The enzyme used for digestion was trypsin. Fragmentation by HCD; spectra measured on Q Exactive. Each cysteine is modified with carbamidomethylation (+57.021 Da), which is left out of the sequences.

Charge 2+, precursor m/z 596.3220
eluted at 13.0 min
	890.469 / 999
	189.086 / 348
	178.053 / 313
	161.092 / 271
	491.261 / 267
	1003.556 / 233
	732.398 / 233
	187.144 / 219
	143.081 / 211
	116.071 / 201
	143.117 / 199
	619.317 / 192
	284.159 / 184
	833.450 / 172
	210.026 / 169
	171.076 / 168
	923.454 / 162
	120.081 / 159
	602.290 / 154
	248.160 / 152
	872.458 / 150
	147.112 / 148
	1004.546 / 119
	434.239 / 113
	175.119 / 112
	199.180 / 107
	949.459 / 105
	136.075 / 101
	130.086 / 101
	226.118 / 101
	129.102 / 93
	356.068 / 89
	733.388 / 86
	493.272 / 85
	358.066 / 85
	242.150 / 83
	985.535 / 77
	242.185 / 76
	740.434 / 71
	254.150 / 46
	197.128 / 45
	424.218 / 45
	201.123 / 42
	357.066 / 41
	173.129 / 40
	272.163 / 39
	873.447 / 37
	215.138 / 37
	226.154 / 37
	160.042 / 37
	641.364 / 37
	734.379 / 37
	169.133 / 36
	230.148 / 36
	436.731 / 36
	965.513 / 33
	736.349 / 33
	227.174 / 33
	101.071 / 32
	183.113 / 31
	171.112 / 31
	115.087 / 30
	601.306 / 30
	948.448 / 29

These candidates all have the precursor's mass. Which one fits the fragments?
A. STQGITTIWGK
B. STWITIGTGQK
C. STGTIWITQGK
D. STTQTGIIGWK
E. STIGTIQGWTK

It is E, STIGTIQGWTK. The matched b and y ions number 3 for A, 3 for B, 4 for C, 3 for D and 10 for E.

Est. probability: 99%
Peak labels: immonium Q (101.07) | y1-H2O+ (129.10) | y1-NH3+ (130.09) | internal IG-CO (143.12) | y1+ (147.11) | a2+ (161.09) | b2-H2O+ (171.08) | internal IG (171.11) | internal TI-CO (187.14) | b2+ (189.09) | internal TI-H2O (197.13) | internal TI (215.14) | y2-H2O+ (230.15) | internal IQ (242.15) | y2+ (248.16) | b3-H2O+ (284.16) | y3+ (434.24) | y8-H2O++ (436.73) | y4+ (491.26) | y9-H2O++ (493.27) | y5-H2O+ (601.31) | y5-NH3+ (602.29) | y5+ (619.32) | y6+ (732.40) | y7+ (833.45) | y8-H2O+ (872.46) | y8-NH3+ (873.45) | y8+ (890.47) | y9-H2O+ (985.54) | y9+ (1003.56)